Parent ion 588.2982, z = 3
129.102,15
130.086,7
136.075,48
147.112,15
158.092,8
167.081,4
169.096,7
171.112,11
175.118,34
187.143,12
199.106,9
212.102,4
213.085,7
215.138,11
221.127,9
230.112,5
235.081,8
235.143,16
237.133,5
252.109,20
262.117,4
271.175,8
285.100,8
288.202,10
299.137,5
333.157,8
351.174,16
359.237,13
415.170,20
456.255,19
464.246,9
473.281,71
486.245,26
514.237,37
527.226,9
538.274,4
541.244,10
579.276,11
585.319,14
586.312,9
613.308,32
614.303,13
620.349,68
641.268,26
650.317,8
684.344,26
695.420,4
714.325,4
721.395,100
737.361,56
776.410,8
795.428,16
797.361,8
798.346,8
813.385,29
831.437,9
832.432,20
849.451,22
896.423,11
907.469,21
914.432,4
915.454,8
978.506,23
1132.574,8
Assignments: imm Y 136.075, y1-NH3 158.092, internal VA 171.112, y1 175.118, internal TQ-H2O 212.102, internal TQ 230.112, a2 235.143, internal HV 237.133, internal NH 252.109, internal FN 262.117, y2-NH3 271.175, y2 288.202, internal FNA 333.157, internal NHV 351.174, y3 359.237, internal YNH 415.170, y4-NH3 456.255, y4 473.281, a4 486.245, b4 514.237, b5 613.308, y5 620.349, b6 684.344, y6 721.395, b7 813.385, y7-H2O 831.437, y7-NH3 832.432, y7 849.451, b8-H2O 896.423, b8 914.432, y10-H2O 1132.574
Assignment: VYNHVAETQTFNALR - 99%
Formula: C78H119N23O24 | Mass error: -4.0 ppm

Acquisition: The sample under study is from Mytilus edulis. Sample details: material: digestive gland mitochondria; extract: phosphoprotein enrichment; treatment: normoxic control. Proteins were proteolysed with trypsin. The measurements were made on Q Exactive.